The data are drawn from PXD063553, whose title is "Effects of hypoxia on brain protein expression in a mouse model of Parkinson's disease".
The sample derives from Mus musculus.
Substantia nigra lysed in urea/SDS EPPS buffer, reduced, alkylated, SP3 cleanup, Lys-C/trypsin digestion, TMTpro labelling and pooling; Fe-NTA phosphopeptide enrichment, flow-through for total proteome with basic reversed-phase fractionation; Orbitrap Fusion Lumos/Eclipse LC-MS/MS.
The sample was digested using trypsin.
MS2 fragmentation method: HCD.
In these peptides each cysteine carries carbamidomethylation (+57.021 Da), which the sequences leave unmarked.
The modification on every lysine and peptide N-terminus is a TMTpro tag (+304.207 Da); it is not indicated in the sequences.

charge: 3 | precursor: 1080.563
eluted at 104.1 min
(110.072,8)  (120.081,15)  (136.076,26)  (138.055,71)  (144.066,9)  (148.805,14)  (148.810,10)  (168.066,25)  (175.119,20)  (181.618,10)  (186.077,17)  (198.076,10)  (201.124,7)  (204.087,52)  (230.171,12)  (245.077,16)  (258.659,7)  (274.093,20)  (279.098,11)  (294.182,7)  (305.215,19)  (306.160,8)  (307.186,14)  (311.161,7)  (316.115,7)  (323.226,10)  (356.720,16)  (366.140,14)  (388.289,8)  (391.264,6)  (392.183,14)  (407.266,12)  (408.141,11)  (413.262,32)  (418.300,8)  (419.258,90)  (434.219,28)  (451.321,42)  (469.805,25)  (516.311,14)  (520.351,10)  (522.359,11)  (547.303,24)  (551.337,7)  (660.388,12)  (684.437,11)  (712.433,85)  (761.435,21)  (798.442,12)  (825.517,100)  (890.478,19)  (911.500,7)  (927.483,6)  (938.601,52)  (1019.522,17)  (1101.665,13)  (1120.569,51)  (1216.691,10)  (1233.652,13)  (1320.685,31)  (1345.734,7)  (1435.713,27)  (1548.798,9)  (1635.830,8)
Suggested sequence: NPPVILYDEATSSLDSITEETILGAMR
Estimated confidence: 99%
PTMs: only the fixed ones
Elemental formula: C135[13C]7H232N32[15N]2O49S
Monoisotopic mass: 3238.6604 Da
Intensity explained: 62%
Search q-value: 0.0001
Organism: Mus musculus
Annotation: 136.076: immonium Y, 175.119: y1, 201.124: internal-SL, 245.077: internal-DE, 279.098: internal-YD, 294.182: internal-PPV, 305.215: intact tag, 306.160: y2, 316.115: internal-DEA, 391.264: a1, 392.183: internal-LYD, 407.266: internal-PPVI, 408.141: internal-YDE, 419.258: b1, 434.219: y4, 516.311: b2, 520.351: internal-PPVIL, 547.303: y5, 660.388: y6, 684.437: a4, 712.433: b4, 761.435: y7, 825.517: b5, 890.478: y8, 938.601: b6, 1019.522: y9, 1101.665: b7, 1120.569: y10, 1216.691: b8, 1233.652: y11, 1320.685: y12, 1345.734: b9, 1435.713: y13, 1548.798: y14, 1635.830: y15